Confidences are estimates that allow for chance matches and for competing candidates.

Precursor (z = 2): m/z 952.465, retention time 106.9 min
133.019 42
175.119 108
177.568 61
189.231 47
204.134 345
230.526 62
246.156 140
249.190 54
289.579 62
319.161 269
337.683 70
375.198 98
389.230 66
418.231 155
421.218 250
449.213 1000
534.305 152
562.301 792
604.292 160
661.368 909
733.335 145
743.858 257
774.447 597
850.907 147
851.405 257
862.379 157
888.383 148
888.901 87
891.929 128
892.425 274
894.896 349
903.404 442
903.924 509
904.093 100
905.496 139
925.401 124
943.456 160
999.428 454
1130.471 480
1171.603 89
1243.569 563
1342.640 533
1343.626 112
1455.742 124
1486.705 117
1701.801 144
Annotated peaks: 204.134 y2 | 319.161 y3 | 418.231 y4 | 604.292 y6 | 733.335 y7 | 862.379 y8 | 999.428 y9 | 1130.471 y10 | 1243.569 y11 | 1342.640 y12 | 1455.742 y13 | 449.213 b4 | 562.301 b5 | 661.368 b6 | 774.447 b7 | 905.496 b8 | 1171.603 b10 | 1486.705 b13 | 743.858 b13²⁺ | 850.907 b15²⁺ | 421.218 a4 | 534.305 a5 | 943.456 parent-H2O²⁺ | 851.405 b15²⁺ 13C
Assignment: (pyro)-QISHLVIMHEEGEVDGK
Confidence: 0.99
Close rivals: -
Explained intensity: 72%; From protein: Vinculin (VCL, P18206); Location: 19-35; Taxon: Homo sapiens

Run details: Organism of origin: Homo sapiens. These are HCD spectra.